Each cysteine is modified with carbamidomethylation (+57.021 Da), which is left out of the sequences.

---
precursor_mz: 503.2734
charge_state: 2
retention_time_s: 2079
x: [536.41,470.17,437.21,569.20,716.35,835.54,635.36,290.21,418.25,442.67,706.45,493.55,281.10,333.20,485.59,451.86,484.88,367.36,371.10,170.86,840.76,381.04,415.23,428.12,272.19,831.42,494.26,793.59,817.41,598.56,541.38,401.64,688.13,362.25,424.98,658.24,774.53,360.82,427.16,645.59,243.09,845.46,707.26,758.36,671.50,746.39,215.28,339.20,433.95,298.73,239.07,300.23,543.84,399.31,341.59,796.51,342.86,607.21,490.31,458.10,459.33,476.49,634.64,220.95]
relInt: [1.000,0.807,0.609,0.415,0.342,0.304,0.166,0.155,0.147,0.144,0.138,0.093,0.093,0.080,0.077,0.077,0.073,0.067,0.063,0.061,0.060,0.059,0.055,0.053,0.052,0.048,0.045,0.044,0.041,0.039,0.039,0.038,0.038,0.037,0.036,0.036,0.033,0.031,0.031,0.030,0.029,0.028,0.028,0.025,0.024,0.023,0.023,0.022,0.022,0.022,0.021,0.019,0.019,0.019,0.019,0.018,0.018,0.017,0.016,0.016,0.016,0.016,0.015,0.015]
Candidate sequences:
  GIEAVVFDR - 99%
Modified residues: none; Theoretical neutral mass: 1004.5291 Da; Explained intensity: 68%; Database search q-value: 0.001; Protein match: Large ribosomal subunit protein uL18 (rplR, A0A1F2PM62); Protein positions: 91-99; Protein's organism: Acetobacterium wieringae; Precursor neutral mass: 1004.532 Da
Ions assigned: 290.21 (y2) | 437.21 (y3) | 536.41 (y4) | 635.36 (y5) | 706.45 (y6) | 835.54 (y7) | 418.25 (y7 2+) | 371.10 (b4) | 470.17 (b5) | 569.20 (b6) | 716.35 (b7) | 831.42 (b8) | 817.41 (y7-H2O) | 707.26 (y6 13C)

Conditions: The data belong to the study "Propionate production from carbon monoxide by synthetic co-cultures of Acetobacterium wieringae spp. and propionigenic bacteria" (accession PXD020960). Species listed for the study: Acetobacterium wieringae and Anaerotignum neopropionicum DSM 3847. Experimental condition: strain: Acetobacterium wieringae strain JM + Anaerotignum neopropionicum DSM 3847; material: cell pellet; treatment: carbon monoxide with 20 mM acetate; medium: basal medium with 1 mM formate, 0.1 g/L yeast extract, 20 mM acetate, CO/N2/CO2 (50:30:20) headspace; time: day 15; extract: SDS lysate, in-gel trypsin digest; fraction: gel slice 4. The proteins were cleaved with trypsin. MS/MS on LTQ Orbitrap, fragmentation by CID. Expect fragment mass errors of up to 0.5 m/z.